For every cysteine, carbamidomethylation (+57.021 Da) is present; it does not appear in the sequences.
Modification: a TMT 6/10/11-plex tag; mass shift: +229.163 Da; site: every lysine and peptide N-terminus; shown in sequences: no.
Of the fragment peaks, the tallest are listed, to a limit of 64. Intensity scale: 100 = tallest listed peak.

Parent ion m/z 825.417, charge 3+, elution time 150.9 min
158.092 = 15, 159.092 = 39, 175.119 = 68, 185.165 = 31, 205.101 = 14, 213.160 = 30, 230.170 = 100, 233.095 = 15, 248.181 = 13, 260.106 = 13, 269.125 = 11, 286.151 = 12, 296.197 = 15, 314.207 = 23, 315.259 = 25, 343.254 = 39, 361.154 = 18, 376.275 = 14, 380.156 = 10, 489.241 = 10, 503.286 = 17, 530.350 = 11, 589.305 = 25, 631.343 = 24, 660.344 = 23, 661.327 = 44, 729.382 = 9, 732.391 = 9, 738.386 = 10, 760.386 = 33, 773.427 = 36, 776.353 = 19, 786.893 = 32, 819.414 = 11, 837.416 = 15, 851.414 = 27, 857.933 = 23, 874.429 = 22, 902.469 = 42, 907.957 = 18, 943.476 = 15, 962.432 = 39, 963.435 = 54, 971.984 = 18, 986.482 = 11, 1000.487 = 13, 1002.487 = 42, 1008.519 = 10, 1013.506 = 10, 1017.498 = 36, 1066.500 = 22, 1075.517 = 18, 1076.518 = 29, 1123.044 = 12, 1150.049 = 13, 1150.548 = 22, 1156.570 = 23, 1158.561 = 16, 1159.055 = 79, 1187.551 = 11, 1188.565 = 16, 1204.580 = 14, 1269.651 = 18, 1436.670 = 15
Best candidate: LCQENQWLRDELAGTQQR (confidence 0.99)
Mods: only the fixed ones
Theoretical neutral mass: 2473.2335 Da
Matched intensity: 57%
Bond coverage: 14 of 17
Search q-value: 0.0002
Neutral mass: 2473.229 Da
Peak annotations:
230.170 cleaved tag
175.119 y1+
902.469 y8+
1002.487 b6+
343.254 b1+
159.092 imm. W
773.427 y7+
1017.498 y9+
760.386 b4+
786.893 b10++
851.414 b11++
315.259 a1+
589.305 y5+
631.343 b3+
660.344 y6+
1156.570 y10-NH3+
857.933 y14++
874.429 b5+
1066.500 y17++
971.984 b14++
1269.651 y11-NH3+
907.957 b12++
503.286 b2+
1188.565 b7+
943.476 b13++
158.092 y1-NH3+
286.151 y2-NH3+
819.414 p-H2O+++
986.482 y16++
1013.506 b15-H2O++
732.391 a4+
729.382 b9++

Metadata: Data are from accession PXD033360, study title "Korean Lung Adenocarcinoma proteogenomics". The sample originates from Homo sapiens. Experimental condition: material: lung tissue; clinical group: never-smoker lung adenocarcinoma without EGFR or ALK alteration; extract: tryptic peptides, high-pH reversed-phase fraction, global proteome; fraction: 13. Protein cleavage by trypsin. Fragmentation: HCD; instrument: Q Exactive.